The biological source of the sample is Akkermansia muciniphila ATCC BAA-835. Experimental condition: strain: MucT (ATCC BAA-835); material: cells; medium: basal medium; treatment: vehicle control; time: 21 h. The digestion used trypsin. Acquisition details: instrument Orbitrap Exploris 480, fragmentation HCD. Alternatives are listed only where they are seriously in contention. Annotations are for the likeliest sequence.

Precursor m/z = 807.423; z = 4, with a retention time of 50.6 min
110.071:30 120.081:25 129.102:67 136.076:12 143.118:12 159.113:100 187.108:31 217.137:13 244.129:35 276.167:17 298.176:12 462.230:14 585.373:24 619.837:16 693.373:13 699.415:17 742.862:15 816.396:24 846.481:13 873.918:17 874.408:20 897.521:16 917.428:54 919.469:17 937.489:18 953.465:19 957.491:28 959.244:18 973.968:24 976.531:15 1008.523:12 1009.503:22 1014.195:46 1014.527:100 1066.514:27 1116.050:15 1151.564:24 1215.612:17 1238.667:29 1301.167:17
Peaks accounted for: 276.167 [y2 +TR], 462.230 [y4 +GE], 742.862 [y12++], 816.396 [y13++ +F], 873.918 [y14++ +D], 917.428 [y15++ +S], 973.968 [y16++ +L], 1009.503 [y17++ +A], 1066.514 [y18++ +N], 1116.050 [y19++ +V], 1151.564 [y20++ +A], 1215.612 [y21++ +K], 919.469 [y25+++], 957.491 [y26+++ +N], 1014.195 [y28+++ +GL], 187.108 [b2 +SV], 244.129 [b3 +G], 1238.667 [b24-H2O++], 159.113 [a2], 120.081 [immonium F], 136.076 [immonium Y], 1014.527 [y28+++ isotope]
Top candidate: SVGLNGVGIKAVNALSDFFEIQAYRDGETR
Estimated confidence: confident
Also possible: none found
Modifications: none; Chemical formula: C142H224N40O46; Calculated mass: 3225.6418 Da; From protein: DNA topoisomerase (ATP-hydrolyzing) (Amuc_1194, B2URD4); Taxon: Akkermansia muciniphila; Measured neutral mass: 3225.663 Da